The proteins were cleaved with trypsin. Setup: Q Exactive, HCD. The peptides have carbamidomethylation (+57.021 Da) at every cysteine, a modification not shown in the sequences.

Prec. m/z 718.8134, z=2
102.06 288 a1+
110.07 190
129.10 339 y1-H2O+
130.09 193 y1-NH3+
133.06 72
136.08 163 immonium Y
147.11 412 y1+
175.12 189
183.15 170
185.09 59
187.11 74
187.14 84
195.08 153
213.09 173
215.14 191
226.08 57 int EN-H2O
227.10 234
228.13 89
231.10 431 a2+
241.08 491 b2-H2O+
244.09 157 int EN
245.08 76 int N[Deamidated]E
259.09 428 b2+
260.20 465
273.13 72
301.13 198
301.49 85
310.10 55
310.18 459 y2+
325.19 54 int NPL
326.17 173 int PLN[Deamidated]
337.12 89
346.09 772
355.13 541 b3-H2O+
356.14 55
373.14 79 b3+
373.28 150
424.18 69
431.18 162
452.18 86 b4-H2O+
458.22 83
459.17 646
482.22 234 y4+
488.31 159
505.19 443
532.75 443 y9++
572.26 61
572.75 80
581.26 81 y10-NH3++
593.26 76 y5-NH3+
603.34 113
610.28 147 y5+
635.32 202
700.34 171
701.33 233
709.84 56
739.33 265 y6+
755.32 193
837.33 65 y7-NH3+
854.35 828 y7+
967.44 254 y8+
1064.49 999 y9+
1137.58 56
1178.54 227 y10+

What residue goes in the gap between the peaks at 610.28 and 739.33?
The gap equals 129.05 and corresponds to glutamate (E), which has a residue mass of 129.04.

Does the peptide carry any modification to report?
Yep: deamidation on N6.

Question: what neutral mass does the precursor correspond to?
1435.612 Da, calculated as (m/z − 1.00728) × 2.

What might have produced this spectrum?
* EENPLN[Deamidated]EQGDYK | 0.99